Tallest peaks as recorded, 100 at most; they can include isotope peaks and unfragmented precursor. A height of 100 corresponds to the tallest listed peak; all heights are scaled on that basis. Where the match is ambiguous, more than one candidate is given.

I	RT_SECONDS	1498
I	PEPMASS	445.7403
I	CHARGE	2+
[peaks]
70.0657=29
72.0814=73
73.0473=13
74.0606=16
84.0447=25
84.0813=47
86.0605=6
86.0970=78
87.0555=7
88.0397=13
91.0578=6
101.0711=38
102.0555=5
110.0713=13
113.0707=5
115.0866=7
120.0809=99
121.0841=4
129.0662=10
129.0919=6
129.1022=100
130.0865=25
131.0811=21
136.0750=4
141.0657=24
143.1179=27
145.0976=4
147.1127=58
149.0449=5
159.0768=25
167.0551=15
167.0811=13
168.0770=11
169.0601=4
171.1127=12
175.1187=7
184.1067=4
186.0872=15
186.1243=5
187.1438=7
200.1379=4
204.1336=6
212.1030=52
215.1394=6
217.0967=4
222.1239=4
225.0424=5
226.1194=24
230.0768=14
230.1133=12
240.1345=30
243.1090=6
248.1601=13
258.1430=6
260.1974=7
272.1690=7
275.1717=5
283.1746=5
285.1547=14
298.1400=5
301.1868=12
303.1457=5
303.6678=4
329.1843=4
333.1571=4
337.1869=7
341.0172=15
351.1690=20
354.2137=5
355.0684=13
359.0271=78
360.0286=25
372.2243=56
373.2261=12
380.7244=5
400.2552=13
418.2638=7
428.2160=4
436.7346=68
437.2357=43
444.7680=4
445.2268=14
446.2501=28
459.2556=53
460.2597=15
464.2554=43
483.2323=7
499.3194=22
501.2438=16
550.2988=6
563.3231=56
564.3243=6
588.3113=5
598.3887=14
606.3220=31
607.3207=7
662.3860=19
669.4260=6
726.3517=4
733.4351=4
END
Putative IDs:
- QGVFSPQK (confidence 99%)
Mods: none; Molecular formula: C40H63N11O12; Calculated mass: 889.4658 Da; Precursor mass error: +0.3 ppm; Explained intensity: 46%; Bond coverage: 6 of 7; Stretches of unproven order: Q1-G2
Annotation: 129.1022 y1-H2O | 120.0809 imm(F) | 72.0814 imm(V) | 436.7346 precursor-H2O++ | 147.1127 y1 | 372.2243 y3 | 459.2556 y4 | 84.0813 imm(K-NH3) | 437.2357 precursor-H2O++ iso1 | 101.0711 a1 | 606.3220 y5 | 70.0657 imm(P) | 130.0865 y1-NH3 | 84.0447 imm(Q-NH3) | 501.2438 b5-H2O | 186.0872 b2 | 460.2597 y4 iso1 | 285.1547 b3 | 373.2261 y3 iso1 | 168.0770 b2-H2O | 607.3207 y5 iso1 | 258.1430 y2-NH3 | 354.2137 y3-H2O | 275.1717 y2 | 588.3113 y5-H2O | 726.3517 b7-H2O | 121.0841 imm(F) iso1 | 169.0601 b2-NH3 | 303.6678 y5++
Further peaks fit a co-eluting peptide: GTAVVLM[Oxidation]GK, 2+, precursor 446.25. Ions: 159.0768 b2 | 204.1336 y2 | 230.1133 b3 | 329.1843 b4 | 351.1690 y3 | 464.2554 y4 | 563.3231 y5 | 662.3860 y6

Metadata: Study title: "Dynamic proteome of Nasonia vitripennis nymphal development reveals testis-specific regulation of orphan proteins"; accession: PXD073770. Sampled organism(s): Nasonia vitripennis. The protease used was trypsin. Run on Q Exactive HF.